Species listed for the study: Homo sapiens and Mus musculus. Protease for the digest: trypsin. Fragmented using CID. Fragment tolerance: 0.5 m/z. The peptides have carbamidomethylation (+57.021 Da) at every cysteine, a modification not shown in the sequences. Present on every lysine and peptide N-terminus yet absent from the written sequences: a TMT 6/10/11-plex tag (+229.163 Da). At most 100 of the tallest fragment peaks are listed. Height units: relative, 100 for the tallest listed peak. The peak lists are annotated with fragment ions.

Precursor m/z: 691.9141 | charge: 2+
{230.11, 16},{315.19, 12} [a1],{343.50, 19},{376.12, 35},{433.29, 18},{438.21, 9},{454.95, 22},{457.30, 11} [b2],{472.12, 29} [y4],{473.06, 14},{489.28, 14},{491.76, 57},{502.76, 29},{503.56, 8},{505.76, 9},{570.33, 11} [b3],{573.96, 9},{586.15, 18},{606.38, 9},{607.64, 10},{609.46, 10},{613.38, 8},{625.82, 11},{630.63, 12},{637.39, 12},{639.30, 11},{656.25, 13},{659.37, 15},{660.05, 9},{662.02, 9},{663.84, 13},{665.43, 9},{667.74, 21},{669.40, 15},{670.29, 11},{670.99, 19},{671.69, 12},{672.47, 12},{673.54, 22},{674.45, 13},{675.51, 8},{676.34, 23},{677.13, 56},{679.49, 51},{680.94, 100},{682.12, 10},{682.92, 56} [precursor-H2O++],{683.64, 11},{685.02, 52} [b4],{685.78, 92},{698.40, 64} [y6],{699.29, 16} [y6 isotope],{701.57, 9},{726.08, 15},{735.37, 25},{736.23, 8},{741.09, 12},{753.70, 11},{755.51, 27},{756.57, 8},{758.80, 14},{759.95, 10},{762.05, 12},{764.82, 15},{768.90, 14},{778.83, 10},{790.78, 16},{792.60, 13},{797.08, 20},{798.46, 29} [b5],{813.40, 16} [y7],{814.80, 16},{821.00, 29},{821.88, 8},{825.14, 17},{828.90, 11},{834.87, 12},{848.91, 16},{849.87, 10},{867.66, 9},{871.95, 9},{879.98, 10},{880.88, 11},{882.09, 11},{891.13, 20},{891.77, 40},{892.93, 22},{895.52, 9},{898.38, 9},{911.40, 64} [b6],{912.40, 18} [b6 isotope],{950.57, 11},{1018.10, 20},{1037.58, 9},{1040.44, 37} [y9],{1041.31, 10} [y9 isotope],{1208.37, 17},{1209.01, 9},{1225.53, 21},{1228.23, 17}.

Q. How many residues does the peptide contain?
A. 10 amino acid residues.

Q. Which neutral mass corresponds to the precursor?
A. Taking the proton mass 1.00728 off the m/z and then multiplying by 2 gives 1381.814 Da.

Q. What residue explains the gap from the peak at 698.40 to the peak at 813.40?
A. Subtraction gives 115.00, which matches the residue mass of aspartate (D) (115.03).

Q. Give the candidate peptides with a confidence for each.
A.
  INIDILPAER (98%)

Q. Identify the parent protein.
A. Serine/threonine-protein kinase Nek4 (Nek4, Q9Z1J2, Mus musculus), residues 366 to 375.